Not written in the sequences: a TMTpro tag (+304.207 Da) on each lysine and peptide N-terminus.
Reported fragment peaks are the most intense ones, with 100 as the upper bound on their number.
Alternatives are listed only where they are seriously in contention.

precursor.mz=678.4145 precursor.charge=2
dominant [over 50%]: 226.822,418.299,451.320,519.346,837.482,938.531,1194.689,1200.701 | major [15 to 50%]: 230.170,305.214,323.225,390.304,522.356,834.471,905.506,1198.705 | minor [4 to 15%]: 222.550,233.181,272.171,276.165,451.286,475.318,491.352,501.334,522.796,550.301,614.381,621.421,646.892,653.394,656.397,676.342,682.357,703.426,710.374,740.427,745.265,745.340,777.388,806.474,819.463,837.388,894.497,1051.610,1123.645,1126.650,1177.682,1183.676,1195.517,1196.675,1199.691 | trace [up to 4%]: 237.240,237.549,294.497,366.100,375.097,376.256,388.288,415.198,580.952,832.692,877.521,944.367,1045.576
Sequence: ITPSMAK
Confidence: 99%
PTMs: only the fixed ones
Elemental formula: C48[13C]14H108N10[15N]4O16S
Precursor error: +0.4 ppm
Explained intensity: 51%
Bond coverage: 6 of 6
Precursor neutral mass: 1354.814 Da
Order not fixed by the main ion series: none
Fragment assignments: 305.214 -> intact tag | 390.304 -> a1 | 418.299 -> b1 | 451.320 -> y1 | 491.352 -> a2 | 501.334 -> b2-H2O | 519.346 -> b2 | 522.356 -> y2 | 653.394 -> y3 | 703.426 -> b4 | 740.427 -> y4 | 806.474 -> a5 | 819.463 -> y5-H2O | 834.471 -> b5 | 837.482 -> y5 | 905.506 -> b6 | 938.531 -> y6

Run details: The protein sample was treated with trypsin for digestion. MS/MS acquired on Orbitrap Fusion Lumos.